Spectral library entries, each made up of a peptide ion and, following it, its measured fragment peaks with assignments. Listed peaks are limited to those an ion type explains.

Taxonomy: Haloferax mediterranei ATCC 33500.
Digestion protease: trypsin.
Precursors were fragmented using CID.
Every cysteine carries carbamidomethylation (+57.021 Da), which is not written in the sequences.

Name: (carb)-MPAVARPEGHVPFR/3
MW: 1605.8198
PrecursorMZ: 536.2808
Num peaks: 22
70.0648 671 Imm-P
72.0797 160 Imm-V
104.0537 326 Imm-M
110.0697 58 Imm-H
147.0586 280 a1
175.0553 85 b1
272.1037 81 b2
356.7018 72 y6++
383.2049 39 internal RPE
419.2366 103 y3
478.2650 781 y13+++
478.5998 999 y13+++ isotope
530.5966 75 precursor-NH3+++
545.2598 48 b10++
583.3240 137 y10++
594.8012 54 b11++
632.8386 160 y11++
668.3638 101 y12++
668.8677 101 y12++ isotope
695.3575 65 y6-NH3
708.3709 69 y13-NH3++
716.8942 207 y13++
Confidence: highly likely

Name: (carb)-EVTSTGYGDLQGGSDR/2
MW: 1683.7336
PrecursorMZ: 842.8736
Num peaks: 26
102.0550 176 Imm-E
136.0739 117 Imm-Y
145.0599 82 a1
173.0561 256 b1
175.1161 110 y1
272.1230 999 b2
355.1635 104 b3-H2O
442.1920 576 b4-H2O
491.2159 341 y5
534.2401 103 y10++
543.2399 116 b5-H2O
562.7444 104 y11++
600.2615 423 b6-H2O
618.2609 134 b6
619.2792 255 y6
707.3148 274 y14++
732.3585 155 y7
756.8470 336 y15++
781.3283 154 b7
833.8648 144 precursor-H2O++
834.3525 107 precursor-NH3++
904.4134 484 y9
1067.4855 304 y10
1124.5013 525 y11
1225.5439 208 y12
1312.5791 243 y13
Confidence: highly likely

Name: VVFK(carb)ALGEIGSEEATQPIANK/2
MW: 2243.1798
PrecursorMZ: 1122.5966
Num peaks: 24
171.1510 168 a2
299.1691 137 internal IAN
319.1744 202 internal FK(carb)
332.1923 807 y3
346.2121 132 b3
517.3082 246 b4
542.3276 999 y5
588.3456 131 b5
684.4061 368 b6-NH3
701.4282 236 b6
758.4573 135 b7
887.4968 216 b8
971.5040 136 y9
1000.5662 203 b9
1100.5599 139 y10
1113.5966 207 precursor-H2O++
1114.0760 360 precursor-NH3++
1187.5875 269 y11
1244.6060 444 y12
1357.6833 123 y13
1486.7190 133 y14
1543.7410 195 y15
1557.7598 103 b15-NH3
1685.8621 103 b16-NH3
Confidence: highly likely